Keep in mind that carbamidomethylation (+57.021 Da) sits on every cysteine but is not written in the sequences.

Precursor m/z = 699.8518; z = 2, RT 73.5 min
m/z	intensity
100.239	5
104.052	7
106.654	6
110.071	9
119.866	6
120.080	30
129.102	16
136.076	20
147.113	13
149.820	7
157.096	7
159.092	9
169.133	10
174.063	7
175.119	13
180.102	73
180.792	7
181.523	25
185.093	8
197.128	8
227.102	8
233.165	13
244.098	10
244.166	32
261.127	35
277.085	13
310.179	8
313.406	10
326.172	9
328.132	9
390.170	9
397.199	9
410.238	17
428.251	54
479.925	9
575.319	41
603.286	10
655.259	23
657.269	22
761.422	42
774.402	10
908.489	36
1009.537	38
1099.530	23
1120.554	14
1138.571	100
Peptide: IM[Oxidation]ETFSVFPSPK
Estimated confidence: very high, 99%
Not ruled out: nothing close
PTMs: oxidation on M2 | Calculated monoisotopic mass: 1397.6901 Da | Precursor error: -0.7 ppm | Intensity explained: 58% | Backbone bonds with an ion: 8 of 11 | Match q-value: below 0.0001 | From protein: Tubulin beta chain (P10878) | Residues: 163-174 | Protein's organism: Toxoplasma gondii
Explained peaks: 104.052 = Imm-M | 120.080 = Imm-F | 129.102 = y1-H2O | 147.113 = y1 | 157.096 = internal PS-CO | 185.093 = internal PS | 197.128 = b2-CH4SO | 244.166 = y2 | 261.127 = b2 | 277.085 = internal M[Oxidation]E | 326.172 = b3-CH4SO | 390.170 = b3 | 410.238 = y4-H2O | 428.251 = y4 | 575.319 = y5 | 761.422 = y7 | 908.489 = y8 | 1009.537 = y9 | 1138.571 = y10

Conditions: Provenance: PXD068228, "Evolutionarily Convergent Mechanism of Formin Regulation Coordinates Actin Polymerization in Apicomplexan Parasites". This sample is of Toxoplasma gondii ME49 origin. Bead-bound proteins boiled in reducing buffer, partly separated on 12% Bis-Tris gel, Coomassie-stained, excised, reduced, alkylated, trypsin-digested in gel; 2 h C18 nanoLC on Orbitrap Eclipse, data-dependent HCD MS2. Recorded for this sample: strain: ME49; extract: in-gel tryptic digest. Digestion enzyme: trypsin. The experiment used Orbitrap Eclipse as its mass spectrometer.